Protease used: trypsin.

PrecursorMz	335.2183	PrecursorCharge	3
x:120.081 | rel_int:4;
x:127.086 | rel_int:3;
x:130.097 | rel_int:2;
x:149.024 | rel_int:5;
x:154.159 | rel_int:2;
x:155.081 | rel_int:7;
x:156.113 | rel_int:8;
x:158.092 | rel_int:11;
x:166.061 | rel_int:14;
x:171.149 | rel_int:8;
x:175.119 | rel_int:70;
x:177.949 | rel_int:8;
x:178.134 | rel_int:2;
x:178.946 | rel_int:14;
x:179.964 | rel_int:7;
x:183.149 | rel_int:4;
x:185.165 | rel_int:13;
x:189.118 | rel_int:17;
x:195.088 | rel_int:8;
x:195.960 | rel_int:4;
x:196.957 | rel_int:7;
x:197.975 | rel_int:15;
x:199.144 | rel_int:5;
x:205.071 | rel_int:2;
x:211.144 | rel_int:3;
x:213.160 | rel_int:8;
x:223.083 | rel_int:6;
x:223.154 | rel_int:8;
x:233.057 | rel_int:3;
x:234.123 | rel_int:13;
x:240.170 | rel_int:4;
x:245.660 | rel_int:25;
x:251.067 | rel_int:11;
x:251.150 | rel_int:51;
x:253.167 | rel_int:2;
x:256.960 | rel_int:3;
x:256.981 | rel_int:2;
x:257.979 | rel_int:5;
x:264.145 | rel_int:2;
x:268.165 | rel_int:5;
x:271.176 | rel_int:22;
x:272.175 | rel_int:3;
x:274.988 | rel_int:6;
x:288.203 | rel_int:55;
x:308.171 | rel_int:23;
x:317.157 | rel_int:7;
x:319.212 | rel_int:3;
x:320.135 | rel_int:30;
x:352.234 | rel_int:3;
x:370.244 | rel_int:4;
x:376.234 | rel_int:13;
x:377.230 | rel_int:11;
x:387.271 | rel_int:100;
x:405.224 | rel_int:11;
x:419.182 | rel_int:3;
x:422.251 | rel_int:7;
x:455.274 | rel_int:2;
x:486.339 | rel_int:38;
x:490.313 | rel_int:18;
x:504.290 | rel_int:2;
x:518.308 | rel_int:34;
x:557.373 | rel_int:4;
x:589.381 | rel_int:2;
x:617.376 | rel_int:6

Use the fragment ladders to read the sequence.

The precursor sits at m/z 335.2183 with charge 3+, so the neutral mass is 1002.633 Da.

y series read C-terminus first; origin at water plus a proton (19.018):
y1 175.119: +156.101 = R
y2 288.203: +113.084 = L/I
y3 387.271: +99.068 = V
y4 486.339: +99.068 = V
Delta mass, final y ion to intact peptide (MH+): 517.30 = a gap (residues unknown)

b series read N-terminus first; origin at a proton (1.007):
b2 251.150: +250.143 = a mass that would fit H + L/I
b3 308.171: +57.021 = G
b4 405.224: +97.053 = P
b5 518.308: +113.084 = L/I
b6 617.376: +99.068 = V
MH+ minus water minus the last b ion: 368.25 = a gap (residues unknown)

Together the steps give (250.143 Da)GPLVVLR, with each open stretch written as its mass. Leu and Ile weigh the same, so both are written L.

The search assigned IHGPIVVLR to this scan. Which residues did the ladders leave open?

250.143: IH, 250.143 by calculation
Whole peptide: calculated 1002.634 Da, measured 1002.633.

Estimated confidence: 99%
Peak assignments:
internal-GP-28: 127.09
internal-GP: 155.08
y1-17: 158.09
internal-VV-28: 171.15
y1: 175.12
internal-PI-28: 183.15
internal-IV-28: 185.17
internal-HG: 195.09
internal-VV: 199.14
internal-PI: 211.14
internal-IV: 213.16
a2: 223.15
b2: 251.15
internal-GPI: 268.17
y2-17: 271.18
y2: 288.20
b3: 308.17
y3-17: 370.24
a4: 377.23
y3: 387.27
b4: 405.22
y4: 486.34
a5: 490.31
b5: 518.31
a6: 589.38
b6: 617.38